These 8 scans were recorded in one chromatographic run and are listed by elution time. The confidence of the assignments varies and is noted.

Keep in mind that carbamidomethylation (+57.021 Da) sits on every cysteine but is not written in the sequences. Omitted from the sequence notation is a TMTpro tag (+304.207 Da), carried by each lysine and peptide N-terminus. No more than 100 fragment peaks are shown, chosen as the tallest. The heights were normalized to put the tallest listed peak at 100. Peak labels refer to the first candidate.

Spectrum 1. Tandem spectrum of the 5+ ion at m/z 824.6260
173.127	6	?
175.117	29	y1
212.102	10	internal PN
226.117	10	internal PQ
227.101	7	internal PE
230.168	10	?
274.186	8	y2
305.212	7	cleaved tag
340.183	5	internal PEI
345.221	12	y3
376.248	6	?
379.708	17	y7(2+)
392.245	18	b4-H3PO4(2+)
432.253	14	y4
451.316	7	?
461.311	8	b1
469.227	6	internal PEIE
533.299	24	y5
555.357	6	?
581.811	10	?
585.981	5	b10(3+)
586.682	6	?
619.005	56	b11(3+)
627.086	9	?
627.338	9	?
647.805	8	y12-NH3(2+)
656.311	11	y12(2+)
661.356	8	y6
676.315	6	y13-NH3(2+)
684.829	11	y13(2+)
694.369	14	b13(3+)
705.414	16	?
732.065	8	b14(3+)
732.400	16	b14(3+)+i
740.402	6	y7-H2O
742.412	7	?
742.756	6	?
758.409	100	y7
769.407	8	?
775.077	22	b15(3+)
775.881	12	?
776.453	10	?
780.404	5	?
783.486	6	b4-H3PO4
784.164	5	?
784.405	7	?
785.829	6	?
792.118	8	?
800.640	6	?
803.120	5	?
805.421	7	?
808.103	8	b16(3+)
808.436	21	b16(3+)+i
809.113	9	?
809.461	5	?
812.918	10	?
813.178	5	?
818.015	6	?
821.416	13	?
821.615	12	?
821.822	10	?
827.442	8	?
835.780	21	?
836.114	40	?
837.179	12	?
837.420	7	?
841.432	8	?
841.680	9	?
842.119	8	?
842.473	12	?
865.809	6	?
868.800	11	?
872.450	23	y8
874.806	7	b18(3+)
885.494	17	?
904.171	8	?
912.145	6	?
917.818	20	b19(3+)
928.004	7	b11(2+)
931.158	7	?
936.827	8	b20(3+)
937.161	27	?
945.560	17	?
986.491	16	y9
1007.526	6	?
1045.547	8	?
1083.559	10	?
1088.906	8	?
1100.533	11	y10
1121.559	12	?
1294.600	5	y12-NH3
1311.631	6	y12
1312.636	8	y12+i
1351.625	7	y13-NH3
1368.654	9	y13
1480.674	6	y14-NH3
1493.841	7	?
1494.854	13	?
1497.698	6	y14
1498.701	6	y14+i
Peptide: RPRS[Phospho]PGSNSKVPEIEVTVEGPNNNNPQTSAVR (confidence 95%)
Calculated monoisotopic mass: 4118.1155 Da; Protein: General transcription factor II-I (GTF2I, P78347); Residues whose order the peaks leave open: P2-K10, P12-E13, T17-V18, P21-N22

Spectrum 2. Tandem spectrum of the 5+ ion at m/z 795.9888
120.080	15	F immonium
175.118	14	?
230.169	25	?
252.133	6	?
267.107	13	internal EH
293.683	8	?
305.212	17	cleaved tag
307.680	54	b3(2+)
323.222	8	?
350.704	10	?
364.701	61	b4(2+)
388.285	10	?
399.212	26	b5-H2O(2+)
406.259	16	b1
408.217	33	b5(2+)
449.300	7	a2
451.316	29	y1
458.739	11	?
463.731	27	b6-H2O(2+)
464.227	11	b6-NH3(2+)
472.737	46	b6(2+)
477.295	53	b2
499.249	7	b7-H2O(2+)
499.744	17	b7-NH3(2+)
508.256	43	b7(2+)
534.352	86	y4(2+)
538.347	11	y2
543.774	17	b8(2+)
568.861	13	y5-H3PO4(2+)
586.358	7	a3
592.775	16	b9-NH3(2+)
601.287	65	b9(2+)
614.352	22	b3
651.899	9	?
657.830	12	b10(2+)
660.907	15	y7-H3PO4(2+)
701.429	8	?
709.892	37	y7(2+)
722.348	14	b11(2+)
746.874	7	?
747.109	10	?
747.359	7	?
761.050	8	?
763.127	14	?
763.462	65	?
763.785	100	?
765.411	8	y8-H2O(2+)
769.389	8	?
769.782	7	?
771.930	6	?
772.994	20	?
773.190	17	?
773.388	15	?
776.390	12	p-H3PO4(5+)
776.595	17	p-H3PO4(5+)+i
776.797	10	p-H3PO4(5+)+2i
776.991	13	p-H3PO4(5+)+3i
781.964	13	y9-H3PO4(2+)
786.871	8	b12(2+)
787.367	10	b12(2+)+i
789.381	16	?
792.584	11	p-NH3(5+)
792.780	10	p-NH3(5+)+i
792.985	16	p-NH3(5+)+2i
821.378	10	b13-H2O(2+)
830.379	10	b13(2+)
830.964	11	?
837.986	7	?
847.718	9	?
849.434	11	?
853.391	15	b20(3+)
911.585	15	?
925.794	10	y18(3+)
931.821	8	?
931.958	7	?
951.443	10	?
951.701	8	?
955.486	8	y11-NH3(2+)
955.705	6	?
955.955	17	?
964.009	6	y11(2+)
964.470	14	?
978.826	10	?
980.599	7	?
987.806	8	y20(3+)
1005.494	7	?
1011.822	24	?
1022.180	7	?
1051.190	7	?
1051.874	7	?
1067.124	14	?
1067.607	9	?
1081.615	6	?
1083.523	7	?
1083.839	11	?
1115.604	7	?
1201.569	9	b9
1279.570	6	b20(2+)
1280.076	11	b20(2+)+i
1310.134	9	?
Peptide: TAHNSEAADLEESFNEHELEPSS[Phospho]PKSK (confidence 95%)
Calculated monoisotopic mass: 3974.9357 Da; Residues whose order the peaks leave open: F14-E16, H17-E20, P21-S23, P24-K25

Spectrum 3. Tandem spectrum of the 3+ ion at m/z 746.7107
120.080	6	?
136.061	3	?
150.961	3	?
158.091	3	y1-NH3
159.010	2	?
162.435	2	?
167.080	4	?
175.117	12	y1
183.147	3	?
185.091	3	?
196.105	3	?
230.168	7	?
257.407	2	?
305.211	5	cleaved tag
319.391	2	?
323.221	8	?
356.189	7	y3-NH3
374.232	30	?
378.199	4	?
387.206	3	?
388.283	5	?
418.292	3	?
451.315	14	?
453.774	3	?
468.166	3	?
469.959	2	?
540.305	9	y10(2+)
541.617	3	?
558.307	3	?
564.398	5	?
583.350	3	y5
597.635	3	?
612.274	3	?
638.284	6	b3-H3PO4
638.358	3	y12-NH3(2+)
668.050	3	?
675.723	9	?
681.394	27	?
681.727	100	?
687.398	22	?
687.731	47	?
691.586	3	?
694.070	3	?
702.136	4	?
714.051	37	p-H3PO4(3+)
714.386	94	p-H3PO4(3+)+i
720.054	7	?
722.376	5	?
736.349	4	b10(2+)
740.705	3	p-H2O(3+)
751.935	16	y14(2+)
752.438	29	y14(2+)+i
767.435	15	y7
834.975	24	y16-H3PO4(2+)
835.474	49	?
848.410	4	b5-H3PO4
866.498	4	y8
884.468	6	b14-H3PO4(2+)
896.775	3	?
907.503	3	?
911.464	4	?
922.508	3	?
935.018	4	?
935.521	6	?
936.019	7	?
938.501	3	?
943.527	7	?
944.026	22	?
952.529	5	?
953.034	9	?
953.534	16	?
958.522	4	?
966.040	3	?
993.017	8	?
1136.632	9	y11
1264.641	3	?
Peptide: S[Phospho]PS[Phospho]PLRGNVVPSPLPTR (confidence 99%)
Calculated monoisotopic mass: 2237.1295 Da; Residues whose order the peaks leave open: S1-S3, P4-R6, N8-V9, P11-S12, P13-T16

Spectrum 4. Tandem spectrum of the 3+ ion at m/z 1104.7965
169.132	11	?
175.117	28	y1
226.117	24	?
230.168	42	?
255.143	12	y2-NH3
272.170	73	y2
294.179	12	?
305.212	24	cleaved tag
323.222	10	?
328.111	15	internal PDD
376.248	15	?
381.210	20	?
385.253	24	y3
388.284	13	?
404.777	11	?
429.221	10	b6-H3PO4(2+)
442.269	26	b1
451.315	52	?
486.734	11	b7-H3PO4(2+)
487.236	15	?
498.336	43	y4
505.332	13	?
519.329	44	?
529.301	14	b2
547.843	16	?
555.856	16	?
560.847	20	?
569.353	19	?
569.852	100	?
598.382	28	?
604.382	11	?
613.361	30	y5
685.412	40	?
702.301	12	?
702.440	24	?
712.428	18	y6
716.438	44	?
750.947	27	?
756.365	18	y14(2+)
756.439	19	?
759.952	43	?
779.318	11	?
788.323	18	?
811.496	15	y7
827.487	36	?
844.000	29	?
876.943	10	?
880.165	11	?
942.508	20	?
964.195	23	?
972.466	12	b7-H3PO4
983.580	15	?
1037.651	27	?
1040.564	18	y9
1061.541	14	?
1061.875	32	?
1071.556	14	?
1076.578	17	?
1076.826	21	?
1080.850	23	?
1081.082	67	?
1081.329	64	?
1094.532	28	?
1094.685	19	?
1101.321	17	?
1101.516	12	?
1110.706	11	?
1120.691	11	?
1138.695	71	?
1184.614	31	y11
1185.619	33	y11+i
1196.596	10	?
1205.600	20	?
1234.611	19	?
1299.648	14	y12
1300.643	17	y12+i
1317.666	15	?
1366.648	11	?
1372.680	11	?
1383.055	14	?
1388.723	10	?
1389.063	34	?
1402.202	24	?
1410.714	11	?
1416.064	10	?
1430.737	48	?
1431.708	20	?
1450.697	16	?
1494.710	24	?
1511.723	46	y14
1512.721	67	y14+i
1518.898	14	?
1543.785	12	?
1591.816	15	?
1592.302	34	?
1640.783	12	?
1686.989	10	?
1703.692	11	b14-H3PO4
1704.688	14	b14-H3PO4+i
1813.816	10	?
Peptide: HSTS[Phospho]GTDEGEDGDEPDDGSNDVVDLLPR (confidence 55%); or HST[Phospho]SGTDEGEDGDEPDDGSNDVVDLLPR (confidence 20%); or HSTSGT[Phospho]DEGEDGDEPDDGSNDVVDLLPR (confidence 15%)
Protein: Cytoskeleton-associated protein 5 (CKAP5, Q14008)

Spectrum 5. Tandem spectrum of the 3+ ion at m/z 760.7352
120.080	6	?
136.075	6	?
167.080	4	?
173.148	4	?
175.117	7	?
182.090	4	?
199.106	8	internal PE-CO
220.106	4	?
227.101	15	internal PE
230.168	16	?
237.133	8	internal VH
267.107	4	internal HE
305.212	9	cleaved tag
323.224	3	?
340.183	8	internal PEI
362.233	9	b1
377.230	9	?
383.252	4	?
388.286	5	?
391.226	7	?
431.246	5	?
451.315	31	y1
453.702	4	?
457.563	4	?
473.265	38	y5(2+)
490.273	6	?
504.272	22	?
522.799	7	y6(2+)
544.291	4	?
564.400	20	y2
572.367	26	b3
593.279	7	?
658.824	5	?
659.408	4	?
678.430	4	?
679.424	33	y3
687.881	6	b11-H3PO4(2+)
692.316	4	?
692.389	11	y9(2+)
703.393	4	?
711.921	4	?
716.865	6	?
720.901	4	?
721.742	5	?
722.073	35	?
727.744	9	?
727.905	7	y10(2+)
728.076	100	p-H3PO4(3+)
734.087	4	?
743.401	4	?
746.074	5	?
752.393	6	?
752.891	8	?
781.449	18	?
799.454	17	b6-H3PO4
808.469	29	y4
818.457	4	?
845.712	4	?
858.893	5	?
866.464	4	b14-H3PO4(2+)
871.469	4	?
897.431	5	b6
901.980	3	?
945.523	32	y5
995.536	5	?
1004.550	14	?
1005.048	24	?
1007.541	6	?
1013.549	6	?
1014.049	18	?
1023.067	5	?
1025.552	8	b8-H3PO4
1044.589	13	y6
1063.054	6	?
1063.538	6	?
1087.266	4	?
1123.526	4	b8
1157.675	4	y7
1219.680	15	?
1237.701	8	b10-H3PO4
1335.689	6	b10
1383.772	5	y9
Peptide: GPLSS[Phospho]APEIVHEDLK (confidence 85%); or GPLS[Phospho]SAPEIVHEDLK (confidence 15%)
Calculated monoisotopic mass: 2279.2060 Da; Residues whose order the peaks leave open: P2-L3, S4-S5, P7-E8

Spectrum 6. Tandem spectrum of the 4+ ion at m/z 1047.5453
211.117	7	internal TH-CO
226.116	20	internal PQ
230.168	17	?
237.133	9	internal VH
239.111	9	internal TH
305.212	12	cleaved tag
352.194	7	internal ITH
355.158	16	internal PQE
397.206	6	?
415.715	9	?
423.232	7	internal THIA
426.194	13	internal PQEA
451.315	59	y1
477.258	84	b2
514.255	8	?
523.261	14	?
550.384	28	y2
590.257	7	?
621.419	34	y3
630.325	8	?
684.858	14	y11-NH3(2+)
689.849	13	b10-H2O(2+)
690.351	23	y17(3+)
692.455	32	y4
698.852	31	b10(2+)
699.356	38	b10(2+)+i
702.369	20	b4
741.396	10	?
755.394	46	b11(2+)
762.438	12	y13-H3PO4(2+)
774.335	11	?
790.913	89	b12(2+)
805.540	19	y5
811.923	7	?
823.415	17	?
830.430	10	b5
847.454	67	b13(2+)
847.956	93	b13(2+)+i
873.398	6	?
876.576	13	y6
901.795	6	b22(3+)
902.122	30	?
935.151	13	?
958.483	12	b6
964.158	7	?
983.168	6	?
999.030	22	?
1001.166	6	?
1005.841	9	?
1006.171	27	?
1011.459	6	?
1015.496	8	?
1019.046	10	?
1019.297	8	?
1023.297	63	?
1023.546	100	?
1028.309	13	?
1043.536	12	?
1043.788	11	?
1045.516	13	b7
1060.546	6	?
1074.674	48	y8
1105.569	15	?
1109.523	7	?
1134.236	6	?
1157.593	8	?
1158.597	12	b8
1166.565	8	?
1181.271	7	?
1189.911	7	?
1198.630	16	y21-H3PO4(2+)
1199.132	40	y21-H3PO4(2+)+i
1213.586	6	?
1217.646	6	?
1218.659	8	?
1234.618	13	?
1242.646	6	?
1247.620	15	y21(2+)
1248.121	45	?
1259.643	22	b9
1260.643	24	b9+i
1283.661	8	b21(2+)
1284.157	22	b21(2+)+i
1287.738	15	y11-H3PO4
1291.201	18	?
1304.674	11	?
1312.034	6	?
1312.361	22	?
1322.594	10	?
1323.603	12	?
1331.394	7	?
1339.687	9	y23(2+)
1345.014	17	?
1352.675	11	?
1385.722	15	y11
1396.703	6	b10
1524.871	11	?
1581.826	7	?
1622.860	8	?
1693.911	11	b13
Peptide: GDPQQQSITHIAIPQEAYNAVHVSGS[Phospho]PTALAAVK (confidence 85%); or GDPQQQSITHIAIPQEAYNAVHVS[Phospho]GSPTALAAVK (confidence 10%)
Calculated monoisotopic mass: 4186.1709 Da; Residues whose order the peaks leave open: G1-D2, P3-Q4, P14-A17, Y18-V21, S24-S26, P27-T28

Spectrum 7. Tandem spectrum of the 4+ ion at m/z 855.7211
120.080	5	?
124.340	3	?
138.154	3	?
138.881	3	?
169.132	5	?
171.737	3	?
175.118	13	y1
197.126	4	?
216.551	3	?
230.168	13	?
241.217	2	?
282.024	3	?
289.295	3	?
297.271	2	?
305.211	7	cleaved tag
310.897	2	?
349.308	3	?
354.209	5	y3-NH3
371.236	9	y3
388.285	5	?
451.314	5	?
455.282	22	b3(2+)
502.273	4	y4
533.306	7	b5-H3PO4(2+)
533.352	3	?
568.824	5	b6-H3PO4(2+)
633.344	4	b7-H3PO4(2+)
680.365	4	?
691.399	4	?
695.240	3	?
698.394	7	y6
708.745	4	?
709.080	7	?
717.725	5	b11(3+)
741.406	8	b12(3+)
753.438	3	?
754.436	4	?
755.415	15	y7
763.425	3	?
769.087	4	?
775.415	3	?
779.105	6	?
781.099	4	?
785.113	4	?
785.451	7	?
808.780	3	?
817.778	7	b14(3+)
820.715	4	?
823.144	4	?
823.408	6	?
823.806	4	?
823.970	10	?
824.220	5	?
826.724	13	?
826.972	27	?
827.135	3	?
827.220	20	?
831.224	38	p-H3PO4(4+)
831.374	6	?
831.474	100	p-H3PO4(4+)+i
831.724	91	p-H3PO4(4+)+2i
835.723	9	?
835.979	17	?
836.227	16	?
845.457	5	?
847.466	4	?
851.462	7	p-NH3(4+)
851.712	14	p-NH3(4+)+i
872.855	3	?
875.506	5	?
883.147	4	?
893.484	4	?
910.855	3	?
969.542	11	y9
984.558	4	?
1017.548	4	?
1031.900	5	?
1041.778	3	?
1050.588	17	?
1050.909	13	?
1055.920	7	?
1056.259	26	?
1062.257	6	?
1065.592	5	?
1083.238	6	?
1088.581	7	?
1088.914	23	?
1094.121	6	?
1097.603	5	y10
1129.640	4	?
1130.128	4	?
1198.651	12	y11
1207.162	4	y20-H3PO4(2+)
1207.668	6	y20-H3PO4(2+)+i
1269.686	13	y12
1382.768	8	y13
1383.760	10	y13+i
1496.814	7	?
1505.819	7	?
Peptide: KGDS[Phospho]SAEELKLATQLTGPVMPVR (confidence 55%); or KGDSS[Phospho]AEELKLATQLTGPVMPVR (confidence 45%)
Protein: Large ribosomal subunit protein eL13 (RPL13, P26373)

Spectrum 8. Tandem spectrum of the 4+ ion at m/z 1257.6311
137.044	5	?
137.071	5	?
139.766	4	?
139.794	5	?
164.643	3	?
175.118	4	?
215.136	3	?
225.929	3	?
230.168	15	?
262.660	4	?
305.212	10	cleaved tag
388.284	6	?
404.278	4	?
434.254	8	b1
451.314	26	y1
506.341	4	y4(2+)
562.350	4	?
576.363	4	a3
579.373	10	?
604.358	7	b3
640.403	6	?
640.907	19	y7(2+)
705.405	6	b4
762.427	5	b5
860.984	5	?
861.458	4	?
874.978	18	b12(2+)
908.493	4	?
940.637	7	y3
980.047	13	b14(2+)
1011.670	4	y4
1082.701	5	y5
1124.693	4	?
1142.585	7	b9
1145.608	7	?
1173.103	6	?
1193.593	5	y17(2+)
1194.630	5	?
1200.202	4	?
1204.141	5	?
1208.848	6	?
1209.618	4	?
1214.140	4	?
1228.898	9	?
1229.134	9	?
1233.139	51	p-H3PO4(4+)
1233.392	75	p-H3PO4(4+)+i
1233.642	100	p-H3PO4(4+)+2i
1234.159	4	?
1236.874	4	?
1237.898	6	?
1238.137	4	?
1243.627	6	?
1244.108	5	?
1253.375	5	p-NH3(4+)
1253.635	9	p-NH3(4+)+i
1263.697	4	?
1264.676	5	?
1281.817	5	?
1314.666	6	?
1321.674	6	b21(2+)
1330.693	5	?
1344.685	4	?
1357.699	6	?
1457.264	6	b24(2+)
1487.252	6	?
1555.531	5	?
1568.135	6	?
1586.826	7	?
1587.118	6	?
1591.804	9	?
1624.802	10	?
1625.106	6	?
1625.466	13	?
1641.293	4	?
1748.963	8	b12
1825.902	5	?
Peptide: EGITGPPADSSKPIGPDDAIDALSSDFTCGS[Phospho]PTAAGKK (confidence 55%); or EGITGPPADSSKPIGPDDAIDALSS[Phospho]DFTCGSPTAAGKK (confidence 20%); or EGITGPPADSSKPIGPDDAIDALS[Phospho]SDFTCGSPTAAGKK (confidence 10%); or EGITGPPADSSKPIGPDDAIDALSSDFT[Phospho]CGSPTAAGKK (confidence 5%)
Protein: Calpastatin (CAST, P20810)

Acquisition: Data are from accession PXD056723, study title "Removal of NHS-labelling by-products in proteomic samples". Organisms in this study: Homo sapiens and Bos taurus. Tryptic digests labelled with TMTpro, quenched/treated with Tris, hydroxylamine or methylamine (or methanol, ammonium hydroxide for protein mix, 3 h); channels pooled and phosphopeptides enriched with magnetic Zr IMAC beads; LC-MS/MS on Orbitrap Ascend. Conditions of this sample: strain: Expi293; material: cell line tryptic peptides; treatment: pooled quench conditions; extract: phosphopeptide enriched (Zr IMAC); pooled channels: Tris, hydroxylamine, methylamine quench. Proteins were digested with trypsin. Instrument and fragmentation method: Orbitrap Ascend, HCD.